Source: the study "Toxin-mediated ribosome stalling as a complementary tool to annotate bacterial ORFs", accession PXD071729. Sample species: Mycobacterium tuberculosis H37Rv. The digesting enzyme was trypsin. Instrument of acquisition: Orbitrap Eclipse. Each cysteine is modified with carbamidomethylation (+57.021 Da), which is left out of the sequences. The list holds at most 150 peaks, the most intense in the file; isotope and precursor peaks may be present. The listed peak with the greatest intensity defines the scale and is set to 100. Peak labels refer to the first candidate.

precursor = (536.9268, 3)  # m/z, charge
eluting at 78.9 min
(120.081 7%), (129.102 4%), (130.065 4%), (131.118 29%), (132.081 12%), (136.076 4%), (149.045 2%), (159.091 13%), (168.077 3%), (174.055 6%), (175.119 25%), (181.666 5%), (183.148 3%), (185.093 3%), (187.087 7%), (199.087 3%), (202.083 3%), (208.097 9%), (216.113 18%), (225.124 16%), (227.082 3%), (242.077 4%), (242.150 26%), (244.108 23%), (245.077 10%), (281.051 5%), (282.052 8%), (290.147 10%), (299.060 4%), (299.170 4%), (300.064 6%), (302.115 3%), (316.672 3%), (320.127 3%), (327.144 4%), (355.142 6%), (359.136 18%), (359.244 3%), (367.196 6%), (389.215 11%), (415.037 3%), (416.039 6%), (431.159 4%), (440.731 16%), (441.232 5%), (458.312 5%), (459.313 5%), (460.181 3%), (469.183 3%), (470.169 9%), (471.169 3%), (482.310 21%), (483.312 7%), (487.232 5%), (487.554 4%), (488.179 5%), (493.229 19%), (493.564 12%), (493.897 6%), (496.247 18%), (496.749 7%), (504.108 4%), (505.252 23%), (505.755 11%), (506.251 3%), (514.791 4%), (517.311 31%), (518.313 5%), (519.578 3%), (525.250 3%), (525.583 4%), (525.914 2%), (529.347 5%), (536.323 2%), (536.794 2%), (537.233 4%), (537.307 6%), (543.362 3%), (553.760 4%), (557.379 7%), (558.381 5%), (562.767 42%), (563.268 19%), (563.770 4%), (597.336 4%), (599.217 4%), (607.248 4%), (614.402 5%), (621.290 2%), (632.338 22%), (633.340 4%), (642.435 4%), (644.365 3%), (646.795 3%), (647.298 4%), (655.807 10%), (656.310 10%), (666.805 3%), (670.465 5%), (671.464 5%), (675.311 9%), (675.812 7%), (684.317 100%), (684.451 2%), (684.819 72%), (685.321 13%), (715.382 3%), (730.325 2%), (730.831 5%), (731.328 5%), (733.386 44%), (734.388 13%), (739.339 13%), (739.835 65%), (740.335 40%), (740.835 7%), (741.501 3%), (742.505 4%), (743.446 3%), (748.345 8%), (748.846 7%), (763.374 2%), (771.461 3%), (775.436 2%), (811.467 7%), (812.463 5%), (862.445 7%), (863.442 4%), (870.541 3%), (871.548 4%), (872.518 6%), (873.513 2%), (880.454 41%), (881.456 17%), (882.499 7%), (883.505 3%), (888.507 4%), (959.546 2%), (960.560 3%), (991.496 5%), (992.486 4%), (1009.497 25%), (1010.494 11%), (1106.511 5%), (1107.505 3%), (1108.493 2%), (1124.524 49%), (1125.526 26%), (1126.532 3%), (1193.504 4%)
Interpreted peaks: y1 +R at 175.119, y2 +D at 290.147, y3 +V at 389.215, y4 +K at 517.311, y5 +D at 632.338, y5^2+ at 316.672, y6 +T at 733.386, y6^2+ at 367.196, y7 +F at 880.454, y7^2+ at 440.731, y8 +E at 1009.497, y8^2+ at 505.252, y9 +D at 1124.524, y9^2+ at 562.767, y10^2+ +W at 655.807, y11^2+ +G at 684.317, y12^2+ +Q at 748.345, b2 +LQ at 242.150, b3 +G at 299.170, y7-H2O at 862.445, y8-H2O^2+ at 496.247, y9-H2O at 1106.511, y9-H2O^2+ at 553.760, y10-H2O^2+ at 646.795, y10-NH3^2+ at 647.298, y11-H2O^2+ at 675.311, y12-H2O^2+ at 739.339, y12-NH3^2+ at 739.835, b2-NH3 at 225.124, internal GW-CO at 216.113, internal GW at 244.108, internal DE at 245.077, internal WD at 302.115, internal GWD at 359.136, internal WDE at 431.159, internal GWDE at 488.179, immonium F at 120.081, immonium W at 159.091, y7^2+ isotope at 441.232, y8-H2O^2+ isotope at 496.749, y8^2+ isotope at 505.755, y8^2+ 2nd isotope at 506.251, y4 isotope at 518.313, y9^2+ isotope at 563.268, y9^2+ 2nd isotope at 563.770, y5 isotope at 633.340, y10^2+ isotope at 656.310, y11-H2O^2+ isotope at 675.812, y11^2+ isotope at 684.819, y11^2+ 2nd isotope at 685.321, y6 isotope at 734.388, y12-NH3^2+ isotope at 740.335, y12-NH3^2+ 2nd isotope at 740.835, y12^2+ isotope at 748.846, y7-H2O isotope at 863.442, y7 isotope at 881.456, y8 isotope at 1010.494, y9-H2O isotope at 1107.505, y9 isotope at 1125.526, y9 2nd isotope at 1126.532
Top candidate: LQGWDEFTDKVDR (0.99)
Formula: C71H105N19O24 | Precursor mass error: +0.4 ppm | Cleavages seen: 12 of 12 | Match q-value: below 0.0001 | From protein: S-adenosylmethionine-dependent methyltransferase UmaA (umaA, Q6MX39) | Organism: Mycobacterium tuberculosis | Observed mass: 1607.759 Da | Stretches of unproven order: none
Likely also present: SNEALVAVLR/2 at m/z 536.31, with b2 at 202.083, y4 at 458.312, y5 at 557.379, y6 at 670.465, y7 at 741.501, y8 at 870.541